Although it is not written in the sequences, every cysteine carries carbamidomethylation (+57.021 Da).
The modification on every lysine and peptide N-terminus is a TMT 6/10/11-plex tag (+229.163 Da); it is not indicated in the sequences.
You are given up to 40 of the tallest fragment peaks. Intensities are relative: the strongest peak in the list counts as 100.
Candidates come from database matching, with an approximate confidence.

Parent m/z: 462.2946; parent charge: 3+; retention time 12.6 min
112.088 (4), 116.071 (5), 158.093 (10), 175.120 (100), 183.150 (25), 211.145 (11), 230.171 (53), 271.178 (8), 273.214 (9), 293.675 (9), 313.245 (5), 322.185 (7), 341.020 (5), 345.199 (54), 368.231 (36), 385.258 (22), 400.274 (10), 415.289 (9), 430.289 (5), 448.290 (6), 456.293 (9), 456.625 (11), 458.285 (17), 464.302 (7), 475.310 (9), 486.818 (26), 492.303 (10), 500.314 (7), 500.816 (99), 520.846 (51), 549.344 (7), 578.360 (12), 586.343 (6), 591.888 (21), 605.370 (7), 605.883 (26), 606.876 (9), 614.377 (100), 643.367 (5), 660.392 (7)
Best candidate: DLQGKPIR 0.99
Chemical formula: C56[13C]8H111N15[15N]2O16 | Precursor error: +1.1 ppm | Share of listed intensity explained: 71% | Bond coverage: 7 of 7 | From protein: Uncharacterized protein (CHLRE_07g321400v5, A0A2K3DJ22) | Neutral mass: 1383.862 Da
Fragment annotation: 175.120 -> y1; 385.258 -> y3; 400.274 -> y5(2+); 464.302 -> y6(2+); 520.846 -> y7(2+); 345.199 -> b1; 458.285 -> b2; 586.343 -> b3; 643.367 -> b4; 500.816 -> b5(2+); 549.344 -> b6(2+); 605.883 -> b7(2+); 158.093 -> y1-NH3; 271.178 -> y2-NH3; 368.231 -> y3-NH3; 492.303 -> b5-NH3(2+); 430.289 -> a2; 456.293 -> parent-H2O(3+); 456.625 -> parent-NH3(3+); 183.150 -> internal-PI-CO; 211.145 -> internal-PI; 415.289 -> internal-GK; 112.088 -> imm. R-NH3; 230.171 -> cleaved tag

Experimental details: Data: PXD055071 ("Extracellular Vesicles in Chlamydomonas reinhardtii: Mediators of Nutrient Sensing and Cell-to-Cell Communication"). Derived from Chlamydomonas reinhardtii. Recorded for this sample: material: extracellular vesicles from culture medium. Cleaved with trypsin. The spectra come from Orbitrap Fusion, and fragmentation was by HCD.